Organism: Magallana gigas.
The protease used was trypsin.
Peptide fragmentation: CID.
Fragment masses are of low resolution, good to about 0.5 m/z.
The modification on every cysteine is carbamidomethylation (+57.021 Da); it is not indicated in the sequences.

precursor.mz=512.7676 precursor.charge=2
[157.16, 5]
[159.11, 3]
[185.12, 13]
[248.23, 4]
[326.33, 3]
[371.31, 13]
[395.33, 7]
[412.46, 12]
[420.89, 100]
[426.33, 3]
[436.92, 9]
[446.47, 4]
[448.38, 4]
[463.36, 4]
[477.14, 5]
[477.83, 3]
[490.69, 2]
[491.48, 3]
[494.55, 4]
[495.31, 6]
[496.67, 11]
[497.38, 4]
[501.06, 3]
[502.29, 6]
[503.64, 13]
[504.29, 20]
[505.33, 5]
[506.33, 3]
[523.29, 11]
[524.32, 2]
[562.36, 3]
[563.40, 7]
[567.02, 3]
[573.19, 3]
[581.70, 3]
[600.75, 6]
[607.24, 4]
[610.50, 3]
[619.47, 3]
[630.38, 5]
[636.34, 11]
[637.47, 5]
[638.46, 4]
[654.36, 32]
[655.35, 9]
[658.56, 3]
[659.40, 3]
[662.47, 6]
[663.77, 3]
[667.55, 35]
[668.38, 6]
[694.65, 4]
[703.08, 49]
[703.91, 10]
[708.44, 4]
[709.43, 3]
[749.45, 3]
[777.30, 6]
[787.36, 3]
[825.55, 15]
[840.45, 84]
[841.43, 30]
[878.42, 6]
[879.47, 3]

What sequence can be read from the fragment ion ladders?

The 2+ precursor ion, m/z 512.7676, has neutral mass 1023.521 Da.

From a start of water plus a proton (19.018), the y ions read from the C-terminal end:
y2 248.23: +229.21 = a gap that may be D + N, or K/Q + T (this step gives no order)
y3 395.33: +147.10 = F
y4 523.29: +127.96 = K/Q
y5 654.36: +131.07 = M
y6 840.45: +186.09 = W
MH+ exceeds the last y ion by 184.08, corresponding to a gap that may be A + L/I, or P + S (this step gives no order)

b ions: N-terminus first, starting mass one proton (1.007):
b2 185.12: +184.11 = a gap that may be A + L/I, or P + S (this step gives no order)
b3 371.31: +186.19 = W
b4 502.29: +130.98 = M
b5 630.38: +128.09 = K/Q
b7 878.42: +248.04 = a gap that may be F + T, or M(+15.99) + T (this step gives no order)
The last b ion falls 128.10 short of MH+ minus water, which corresponds to K/Q

Given the precursor mass, the b ion at 878.42 and the y ion at 248.23 break bonds that are 101.11 apart: T

What the steps support is {184.11}WM(K/Q)FT(K/Q); they leave the rest open.

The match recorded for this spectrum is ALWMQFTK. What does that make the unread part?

AL weighs 184.121, for the gap of 184.11.
Whole peptide: calculated 1023.521 Da, measured 1023.521.

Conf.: almost certain, 99%
Assigned peaks:
- 248.23: y2
- 395.33: y3
- 523.29: y4
- 654.36: y5
- 840.45: y6
- 420.89: y6++
- 185.12: b2
- 371.31: b3
- 502.29: b4
- 630.38: b5
- 878.42: b7
- 636.34: y5-H2O
- 157.16: a2
- 749.45: a6
- 503.64: precursor-H2O++
- 159.11: W immonium
- 524.32: y4 13C
- 637.47: y5-H2O 13C
- 655.35: y5 13C
- 841.43: y6 13C
- 879.47: b7 13C